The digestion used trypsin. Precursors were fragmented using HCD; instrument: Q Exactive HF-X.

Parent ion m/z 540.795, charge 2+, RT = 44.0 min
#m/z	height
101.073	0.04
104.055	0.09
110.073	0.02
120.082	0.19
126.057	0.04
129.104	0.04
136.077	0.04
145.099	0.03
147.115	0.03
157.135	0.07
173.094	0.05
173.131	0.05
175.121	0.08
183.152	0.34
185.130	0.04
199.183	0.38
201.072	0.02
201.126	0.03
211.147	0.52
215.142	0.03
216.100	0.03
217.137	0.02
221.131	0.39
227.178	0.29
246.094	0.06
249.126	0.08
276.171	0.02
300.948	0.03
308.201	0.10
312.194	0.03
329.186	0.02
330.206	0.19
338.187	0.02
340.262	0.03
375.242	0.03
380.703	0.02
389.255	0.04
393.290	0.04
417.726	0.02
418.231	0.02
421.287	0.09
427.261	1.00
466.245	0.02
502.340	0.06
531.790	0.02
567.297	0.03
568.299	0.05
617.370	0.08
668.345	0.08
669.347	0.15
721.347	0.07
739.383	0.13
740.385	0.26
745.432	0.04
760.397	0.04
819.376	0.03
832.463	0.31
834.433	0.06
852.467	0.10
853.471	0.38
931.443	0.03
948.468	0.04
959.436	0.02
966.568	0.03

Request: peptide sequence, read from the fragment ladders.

Precursor m/z 540.795, charge 2+, neutral mass 1079.575 Da.

From a start of water plus a proton (19.018), the y ions read from the C-terminal end:
y1 175.121: +156.103 = R
y2 276.171: +101.050 = T
y3 389.255: +113.084 = L/I
y4 502.340: +113.085 = L/I
y5 617.370: +115.030 = D
y6 745.432: +128.062 = Q
y7 832.463: +87.031 = S
Gap between the last y ion and the whole peptide (MH+): 248.12 = maybe F + T; order not shown

These singly charged ions give only part of the sequence: [gap 248.12]SQDLLTR. L stands for leucine or isoleucine, which have the same mass.

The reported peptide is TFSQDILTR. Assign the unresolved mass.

TF accounts for the 248.12 gap (calc. 248.116).
Calculated mass 1079.561 Da; observed 1079.575 Da.

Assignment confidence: 99%
Peak labels: 175.121 [y1] | 276.171 [y2] | 389.255 [y3] | 502.340 [y4] | 617.370 [y5] | 745.432 [y6] | 832.463 [y7] | 249.126 [b2] | 221.131 [a2] | 531.790 [precursor-18^2+] | 101.073 [imm(Q)] | 120.082 [imm(F)]
Apparently also in the isolation window: LLLATTQYR, charge 2, m/z 539.82; its peaks: 227.178 [b2] | 338.187 [y2] | 340.262 [b3] | 466.245 [y3] | 567.297 [y4] | 668.345 [y5] | 739.383 [y6] | 852.467 [y7]